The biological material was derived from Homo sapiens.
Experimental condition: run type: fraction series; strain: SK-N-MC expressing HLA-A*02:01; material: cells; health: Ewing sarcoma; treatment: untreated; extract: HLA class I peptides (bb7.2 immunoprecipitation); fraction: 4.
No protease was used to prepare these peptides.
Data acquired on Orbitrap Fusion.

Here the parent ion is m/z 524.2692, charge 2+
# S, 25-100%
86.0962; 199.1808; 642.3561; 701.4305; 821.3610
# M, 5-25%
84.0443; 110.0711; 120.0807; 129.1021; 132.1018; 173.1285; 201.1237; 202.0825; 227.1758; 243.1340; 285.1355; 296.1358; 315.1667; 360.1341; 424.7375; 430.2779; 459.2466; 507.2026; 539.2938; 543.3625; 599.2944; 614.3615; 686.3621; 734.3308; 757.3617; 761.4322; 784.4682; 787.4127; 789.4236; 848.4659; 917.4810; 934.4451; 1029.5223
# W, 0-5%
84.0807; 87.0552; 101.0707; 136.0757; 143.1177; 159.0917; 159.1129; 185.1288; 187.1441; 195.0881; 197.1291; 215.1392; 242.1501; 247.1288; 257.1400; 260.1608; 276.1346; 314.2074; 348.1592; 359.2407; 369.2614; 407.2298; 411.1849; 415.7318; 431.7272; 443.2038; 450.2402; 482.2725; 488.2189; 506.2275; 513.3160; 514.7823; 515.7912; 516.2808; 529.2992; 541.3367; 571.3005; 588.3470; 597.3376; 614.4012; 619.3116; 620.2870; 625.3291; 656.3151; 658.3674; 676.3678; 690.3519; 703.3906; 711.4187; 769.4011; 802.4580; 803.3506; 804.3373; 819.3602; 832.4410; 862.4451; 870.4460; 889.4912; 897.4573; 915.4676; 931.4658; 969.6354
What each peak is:
y3 +HGM(ox)	360.1341
y4 +F	507.2026
y5 +L	620.2870
y6 +N	734.3308
y7 +S	821.3610
y7 2+	411.1849
y8 +L	934.4451
b2 +LL	227.1758
b3 +S	314.2074
b5 +NL	541.3367
y3-CH4SO	296.1358
y4-CH4SO	443.2038
y7-CH4SO	757.3617
y7-H2O	803.3506
y7-NH3	804.3373
y8-CH4SO	870.4460
a2	199.1808
int. HG	195.0881
int. SN	202.0825
int. FH-CO	257.1400
int. FH	285.1355
int. LSN	315.1667
imm(L/I)	86.0962
imm(N)	87.0552
imm(H)	110.0711
imm(F)	120.0807
Peptide candidates:
* LLSNLFHGM(ox) - near certain, 99%
Mods: oxidation on M9 | Molecular formula: C47H74N12O13S | Calculated mass: 1046.5219 Da | Mass error: +1.9 ppm | Matched intensity: 47% | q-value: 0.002 | Protein match: Eukaryotic translation initiation factor 3 subunit M (EIF3M, Q7L2H7) | Position in protein: 105-113 | Taxon: Homo sapiens | Measured neutral mass: 1046.524 Da | Order not fixed by the main ion series: H7-M9
Looks chimeric with: SLM(ox)SALAARL (2+), giving y1 132.1018, b2 201.1237, b3 348.1592, y3 359.2407, y4 430.2779, b5 506.2275, y5 543.3625, y6 614.4012, b6 619.3116, b7 690.3519, y7 701.4305, y8 848.4659